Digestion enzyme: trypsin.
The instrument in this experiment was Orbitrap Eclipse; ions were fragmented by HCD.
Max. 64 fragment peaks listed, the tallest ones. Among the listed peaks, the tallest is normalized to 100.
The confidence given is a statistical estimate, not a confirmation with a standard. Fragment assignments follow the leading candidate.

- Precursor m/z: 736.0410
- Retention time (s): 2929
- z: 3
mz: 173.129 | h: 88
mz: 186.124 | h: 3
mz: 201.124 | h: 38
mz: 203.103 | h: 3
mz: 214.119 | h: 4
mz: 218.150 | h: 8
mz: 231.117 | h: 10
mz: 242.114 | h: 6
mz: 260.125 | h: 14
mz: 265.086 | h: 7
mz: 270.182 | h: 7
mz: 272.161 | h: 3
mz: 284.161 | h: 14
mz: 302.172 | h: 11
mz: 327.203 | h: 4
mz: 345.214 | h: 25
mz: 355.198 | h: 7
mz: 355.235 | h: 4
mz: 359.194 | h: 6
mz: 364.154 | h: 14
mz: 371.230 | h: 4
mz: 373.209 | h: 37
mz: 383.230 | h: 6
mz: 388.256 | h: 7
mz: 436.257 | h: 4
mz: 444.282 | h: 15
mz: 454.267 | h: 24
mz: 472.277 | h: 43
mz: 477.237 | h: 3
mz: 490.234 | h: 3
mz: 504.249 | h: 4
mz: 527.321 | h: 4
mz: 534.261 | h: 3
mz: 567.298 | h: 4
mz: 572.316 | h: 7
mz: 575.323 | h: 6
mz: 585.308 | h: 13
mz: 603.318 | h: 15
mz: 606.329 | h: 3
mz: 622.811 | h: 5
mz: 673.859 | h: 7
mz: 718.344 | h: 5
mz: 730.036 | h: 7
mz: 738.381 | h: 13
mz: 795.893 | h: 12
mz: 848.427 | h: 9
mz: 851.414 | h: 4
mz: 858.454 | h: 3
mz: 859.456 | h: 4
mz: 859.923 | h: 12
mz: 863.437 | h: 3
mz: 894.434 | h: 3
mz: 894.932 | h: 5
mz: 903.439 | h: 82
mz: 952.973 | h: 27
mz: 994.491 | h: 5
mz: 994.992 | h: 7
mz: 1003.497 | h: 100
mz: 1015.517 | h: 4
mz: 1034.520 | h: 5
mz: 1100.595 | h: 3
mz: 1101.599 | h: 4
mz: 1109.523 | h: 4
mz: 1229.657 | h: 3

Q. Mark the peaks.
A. y2 (218.150), y4 (388.256), y10 (1034.520), y13++ (673.859), y14++ (738.381), y15++ (795.893), y16++ (859.923), y17++ (903.439), y18++ (952.973), y19++ (1003.497), b2 (201.124), b3 (302.172), b19++ (994.992), y4-NH3 (371.230), y16-NH3++ (851.414), y17-H2O++ (894.434), y17-NH3++ (894.932), y19-H2O++ (994.491), b3-H2O (284.161), b4-H2O (383.230), a2 (173.129), parent-H2O+++ (730.036), internal TT (203.103)

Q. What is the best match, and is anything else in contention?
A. TVTVSQDEGVRPSTTMEGLAK
Conf.: confident, 99%
Other candidates: n/a

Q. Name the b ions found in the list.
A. b2, b3 and b19.

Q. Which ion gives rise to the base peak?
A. The ion observed at m/z 1003.497 is y19++. It represents the last 19 residues (TVSQDEGVRPSTTMEGLAK), charge 2+.

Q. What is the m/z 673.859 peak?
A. m/z 673.859 is identified as y13++, representing the last 13 residues (GVRPSTTMEGLAK), charge 2+.